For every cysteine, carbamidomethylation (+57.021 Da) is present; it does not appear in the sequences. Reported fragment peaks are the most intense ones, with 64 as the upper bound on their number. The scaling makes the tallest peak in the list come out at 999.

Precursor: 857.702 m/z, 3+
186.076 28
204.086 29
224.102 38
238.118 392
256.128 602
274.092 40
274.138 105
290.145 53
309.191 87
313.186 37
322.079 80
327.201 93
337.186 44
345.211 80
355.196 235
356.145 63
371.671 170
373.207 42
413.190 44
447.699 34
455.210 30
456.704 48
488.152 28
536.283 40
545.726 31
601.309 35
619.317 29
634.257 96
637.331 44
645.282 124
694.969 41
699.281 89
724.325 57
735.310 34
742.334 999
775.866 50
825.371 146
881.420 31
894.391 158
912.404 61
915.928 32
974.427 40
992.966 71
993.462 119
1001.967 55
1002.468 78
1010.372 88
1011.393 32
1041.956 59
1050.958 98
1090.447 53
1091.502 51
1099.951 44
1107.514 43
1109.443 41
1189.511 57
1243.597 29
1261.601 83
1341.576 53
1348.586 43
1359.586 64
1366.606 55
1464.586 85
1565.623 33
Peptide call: ATTVPGS[+79.9663]PSKTPEEVST[+79.9663]PPEEDR - 0.70; else ATTVPGSPS[+79.9663]KTPEEVST[+79.9663]PPEEDR - 0.15
Positional isomers that this scan does not fully resolve.
Precursor neutral mass: 2570.084 Da
Labelled peaks (best match):
- 256.128: b3-H2O
- 274.138: b3
- 290.145: y2
- 309.191: internal KTP-H2O
- 313.186: internal PSK
- 322.079: internal PGS[+79.9663]
- 327.201: internal KTP
- 345.211: a4
- 355.196: b4-H2O
- 356.145: internal PEE
- 371.671: y6++
- 373.207: b4
- 413.190: y7-H3PO4++
- 455.210: internal PEEV
- 456.704: y8-H3PO4++
- 634.257: internal PGS[+79.9663]PSK
- 645.282: y5
- 724.325: y6-H2O
- 742.334: y6
- 825.371: y7-H3PO4
- 912.404: y8-H3PO4
- 1010.372: y8
- 1050.958: y19-H3PO4++
- 1099.951: y19++
- 1107.514: b11
- 1109.443: y9
- 1366.606: y12-H3PO4
- 1464.586: y12
- 1565.623: y13

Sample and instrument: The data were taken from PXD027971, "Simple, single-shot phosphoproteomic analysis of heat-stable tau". Species listed for the study: Macaca mulatta and Rattus norvegicus. Sample conditions: material: dorsolateral prefrontal cortex; time: 15.5 years of age; age group: young; extract: heat-stable fraction, TiO2 phosphopeptide enrichment. Proteolytic enzyme: trypsin. Instrument for these spectra: Q Exactive.